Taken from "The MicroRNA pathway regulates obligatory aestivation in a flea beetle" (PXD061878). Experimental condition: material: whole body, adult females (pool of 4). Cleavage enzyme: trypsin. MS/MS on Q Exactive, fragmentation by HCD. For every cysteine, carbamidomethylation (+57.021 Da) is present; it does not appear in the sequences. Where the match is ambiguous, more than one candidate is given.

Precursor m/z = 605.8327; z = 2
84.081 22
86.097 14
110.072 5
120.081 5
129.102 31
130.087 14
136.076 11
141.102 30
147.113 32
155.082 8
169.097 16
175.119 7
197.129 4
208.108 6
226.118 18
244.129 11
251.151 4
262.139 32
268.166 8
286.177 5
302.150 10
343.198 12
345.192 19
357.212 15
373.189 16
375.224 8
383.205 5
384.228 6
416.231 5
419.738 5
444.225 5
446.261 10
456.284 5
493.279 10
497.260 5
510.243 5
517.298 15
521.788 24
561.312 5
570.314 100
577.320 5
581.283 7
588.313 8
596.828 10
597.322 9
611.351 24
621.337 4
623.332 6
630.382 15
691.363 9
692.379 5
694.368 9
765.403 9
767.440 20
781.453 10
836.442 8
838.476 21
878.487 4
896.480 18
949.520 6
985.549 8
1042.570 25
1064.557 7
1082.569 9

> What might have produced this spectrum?
APGFAHLAALDK [99%]

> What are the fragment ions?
[(147.11, "y1"), (262.14, "y2"), (375.22, "y3"), (446.26, "y4"), (517.30, "y5"), (630.38, "y6"), (767.44, "y7"), (384.23, "y7²⁺"), (838.48, "y8"), (419.74, "y8²⁺"), (985.55, "y9"), (493.28, "y9²⁺"), (1042.57, "y10"), (521.79, "y10²⁺"), (570.31, "y11²⁺"), (169.10, "b2"), (226.12, "b3"), (373.19, "b4"), (444.23, "b5"), (581.28, "b6"), (694.37, "b7"), (765.40, "b8"), (383.21, "b8²⁺"), (836.44, "b9"), (949.52, "b10"), (1064.56, "b11"), (129.10, "y1-H2O"), (130.09, "y1-NH3"), (244.13, "y2-H2O"), (357.21, "y3-H2O"), (561.31, "y11-H2O²⁺"), (208.11, "b3-H2O"), (141.10, "a2"), (345.19, "a4"), (416.23, "a5"), (596.83, "prec-H2O²⁺"), (597.32, "prec-NH3²⁺"), (155.08, "int. PG"), (251.15, "int. HL"), (302.15, "int. PGF"), (510.24, "int. PGFAH"), (623.33, "int. PGFAHL"), (84.08, "Imm-K-NH3"), (86.10, "Imm-L/I"), (110.07, "Imm-H"), (120.08, "Imm-F")]

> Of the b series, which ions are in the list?
b2, b3, b4, b5, b6, b7, b8, b9, b10 and b11.